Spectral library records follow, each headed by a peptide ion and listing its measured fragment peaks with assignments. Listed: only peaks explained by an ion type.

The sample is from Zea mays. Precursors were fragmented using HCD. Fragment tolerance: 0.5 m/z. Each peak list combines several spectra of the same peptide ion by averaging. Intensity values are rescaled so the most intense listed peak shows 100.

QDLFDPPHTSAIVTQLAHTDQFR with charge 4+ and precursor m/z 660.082
#1 175.16=6.0 y1
#2 226.16=10.5 b2-H2O
#3 244.15=9.6 b2
#4 339.23=5.9 b3-H2O
#5 340.24=6.1 b3-NH3
#6 357.22=5.3 b3
#7 402.37=15.1 y6^2+
#8 437.82=5.5 y7^2+
#9 450.34=15.1 y3
#10 486.35=6.3 b4-H2O
#11 494.40=6.6 y8^2+
#12 565.36=6.5 y4
#13 601.37=32.5 b5-H2O
#14 609.26=32.0 y16^3+
#15 641.67=15.6 y17^3+
#16 666.44=21.1 y5
#17 674.02=100.0 y18^3+
#18 750.70=4.7 y13^2+
#19 794.24=11.5 y14^2+
#20 803.50=38.1 y6
#21 804.50=14.5 y6 isotope
#22 844.73=13.2 y15^2+
#23 874.49=26.7 y7
#24 875.48=11.5 y7 isotope
#25 913.26=10.7 y16^2+
#26 961.79=10.8 y17^2+
#27 987.60=12.1 y8
#28 988.56=5.6 y8 isotope
#29 1010.30=7.3 y18^2+
#30 1115.67=6.0 y9
#31 1216.71=13.7 y10
#32 1217.69=6.5 y10 isotope
Chance of being right: 99%

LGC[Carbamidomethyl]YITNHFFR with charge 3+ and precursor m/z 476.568
#1 135.99=49.0 immonium Y
#2 143.15=9.2 a2
#3 171.10=9.0 b2
#4 175.18=30.8 y1
#5 235.14=100.0 y3^2+
#6 322.21=15.1 y2
#7 331.27=5.7 b3
#8 402.42=16.3 y6-H2O^2+
#9 411.34=13.9 y6^2+
#10 466.36=7.0 a4
#11 467.73=13.3 y7^2+
#12 469.34=20.8 y3
#13 470.35=4.8 y3 isotope
#14 549.52=11.8 y8^2+
#15 606.37=18.9 y4
#16 658.01=11.5 y10^2+
#17 703.44=6.0 y5-NH3
#18 720.43=22.7 y5
#19 721.44=6.5 y5 isotope
#20 804.43=10.1 b7-H2O or y6-NH3
#21 821.51=76.8 y6
#22 917.57=7.1 y7-NH3
#23 934.58=41.3 y7
#24 935.60=11.2 y7 isotope
#25 1097.63=24.1 y8
#26 1098.58=10.3 y8 isotope
Chance of being right: 99%

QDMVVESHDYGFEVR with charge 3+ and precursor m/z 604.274
#1 357.16=17.0 b3-H2O
#2 375.24=12.5 b3
#3 555.48=78.2 y9^2+
#4 607.42=46.0 y5
#5 669.59=100.0 y11^2+
#6 770.50=94.1 y6
#7 771.46=39.9 y6 isotope
#8 885.52=95.5 y7
#9 886.51=34.4 y7 isotope
#10 1022.58=22.7 y8
#11 1109.59=31.8 y9
Chance of being right: 99%